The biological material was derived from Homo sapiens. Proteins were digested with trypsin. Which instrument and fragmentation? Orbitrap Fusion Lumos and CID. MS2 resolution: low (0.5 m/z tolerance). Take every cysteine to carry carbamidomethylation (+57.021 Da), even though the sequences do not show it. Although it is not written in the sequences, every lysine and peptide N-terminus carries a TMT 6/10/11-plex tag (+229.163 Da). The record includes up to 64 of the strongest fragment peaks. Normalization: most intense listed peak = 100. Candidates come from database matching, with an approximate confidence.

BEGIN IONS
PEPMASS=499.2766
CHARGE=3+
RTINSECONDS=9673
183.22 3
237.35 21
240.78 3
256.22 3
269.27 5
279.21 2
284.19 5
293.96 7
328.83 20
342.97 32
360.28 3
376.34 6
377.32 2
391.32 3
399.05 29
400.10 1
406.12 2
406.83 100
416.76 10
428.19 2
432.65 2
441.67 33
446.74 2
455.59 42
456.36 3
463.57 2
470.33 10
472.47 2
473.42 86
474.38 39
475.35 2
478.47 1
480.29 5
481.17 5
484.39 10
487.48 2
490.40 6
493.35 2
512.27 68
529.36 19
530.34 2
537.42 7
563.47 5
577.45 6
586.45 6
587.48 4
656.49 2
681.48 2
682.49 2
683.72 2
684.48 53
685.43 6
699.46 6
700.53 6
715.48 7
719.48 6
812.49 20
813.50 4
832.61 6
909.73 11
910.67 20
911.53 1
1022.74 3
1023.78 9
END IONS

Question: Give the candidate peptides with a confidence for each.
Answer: IHGFPWWPAR - 99%

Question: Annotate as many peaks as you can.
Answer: y6++ = 406.83, b4 = 684.48, b4++ = 342.97, y6 = 812.49, y4 = 529.36, b6++ = 484.39, y5 = 715.48, b3 = 537.42, b4 isotope = 685.43, b3++ = 269.27, y6 isotope = 813.50, b2++ = 240.78, b5++ = 391.32, y4 isotope = 530.34

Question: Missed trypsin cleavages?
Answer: No missed sites.

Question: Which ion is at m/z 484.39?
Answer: At m/z 484.39 the ion is b6++, which denotes the first 6 residues (IHGFPW), charge 2+.

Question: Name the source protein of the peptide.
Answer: PWWP domain-containing protein 2B (PWWP2B, Q6NUJ5), residues 498 to 507.

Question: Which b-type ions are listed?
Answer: b2, b3, b4, b5 and b6.